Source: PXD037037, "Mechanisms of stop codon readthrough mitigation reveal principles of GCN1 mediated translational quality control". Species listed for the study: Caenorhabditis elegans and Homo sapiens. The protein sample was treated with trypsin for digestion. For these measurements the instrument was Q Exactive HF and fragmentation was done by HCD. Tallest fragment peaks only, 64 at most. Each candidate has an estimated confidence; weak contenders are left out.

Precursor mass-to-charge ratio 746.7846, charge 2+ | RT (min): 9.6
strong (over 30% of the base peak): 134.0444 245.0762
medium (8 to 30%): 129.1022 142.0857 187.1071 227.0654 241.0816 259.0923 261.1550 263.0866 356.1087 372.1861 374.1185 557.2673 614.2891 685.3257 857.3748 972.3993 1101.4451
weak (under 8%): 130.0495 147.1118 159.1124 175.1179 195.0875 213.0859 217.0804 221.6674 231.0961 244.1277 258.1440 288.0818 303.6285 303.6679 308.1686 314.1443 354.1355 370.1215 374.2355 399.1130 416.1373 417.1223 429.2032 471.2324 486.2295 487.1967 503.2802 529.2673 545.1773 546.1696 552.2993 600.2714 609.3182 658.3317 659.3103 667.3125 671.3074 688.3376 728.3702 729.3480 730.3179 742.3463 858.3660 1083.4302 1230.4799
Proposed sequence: K(cm)GQGGAGAGDDEEED
Certainty: favoured, 75%
Other possibilities: another sequence or form (outside chance, 25%)
Precursor neutral mass: 1491.555 Da
Peak labels: {"y_2-18": 245.0762, "y_1": 134.0444, "int. EE-18": 241.0816, "y_3-18": 374.1185, "b_8": 685.3257, "int. EE": 259.0923, "b_11": 972.3993, "b_6": 557.2673, "b_10": 857.3748, "b_3": 372.1861, "b_12": 1101.4451, "y_2": 263.0866, "b_7": 614.2891, "b_5": 486.2295, "int. GDD": 288.0818, "b_13": 1230.4799, "b_2": 244.1277, "b_9": 742.3463, "b_4": 429.2032, "int. EE-28": 231.0961, "int. GDDE": 417.1223, "b_12-18": 1083.4302, "int. QGGA": 314.1443, "b_8-18": 667.3125, "a_1": 159.1124}